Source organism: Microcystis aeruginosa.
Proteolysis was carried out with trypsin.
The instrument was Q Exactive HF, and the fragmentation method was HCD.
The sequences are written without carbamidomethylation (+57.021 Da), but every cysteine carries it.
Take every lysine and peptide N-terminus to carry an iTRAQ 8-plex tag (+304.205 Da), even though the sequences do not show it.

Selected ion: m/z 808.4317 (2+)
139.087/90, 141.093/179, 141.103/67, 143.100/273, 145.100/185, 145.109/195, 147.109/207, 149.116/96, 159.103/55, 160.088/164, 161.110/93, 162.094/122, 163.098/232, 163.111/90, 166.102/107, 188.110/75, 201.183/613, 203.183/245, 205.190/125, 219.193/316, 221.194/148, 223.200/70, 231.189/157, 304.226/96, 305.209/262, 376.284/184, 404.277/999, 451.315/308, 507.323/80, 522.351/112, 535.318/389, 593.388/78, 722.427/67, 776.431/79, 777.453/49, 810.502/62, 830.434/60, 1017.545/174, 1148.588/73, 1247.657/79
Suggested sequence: VMPM(ox)DEAAK
Estimated confidence: very high, 99%
Competing matches: none
Modifications: oxidation on M4 | Molecular formula: C55[13C]14H118N16[15N]2O21S2 | Calculated mass: 1614.8571 Da | Matched intensity: 41% | Cleavages seen: 6 of 8 | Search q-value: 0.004 | Protein's organism: Microcystis aeruginosa | Residues whose order the peaks leave open: P3-D5
Fragment ions: 404.28 is b1, 535.32 is b2, 451.32 is y1, 305.21 is cleaved tag, 376.28 is a1, 1017.55 is y7-CH4SO, 522.35 is y2, 507.32 is a2, 776.43 is p-CH4SO++, 593.39 is y3, 1148.59 is y8-CH4SO, 722.43 is y4, 830.43 is b5-CH4SO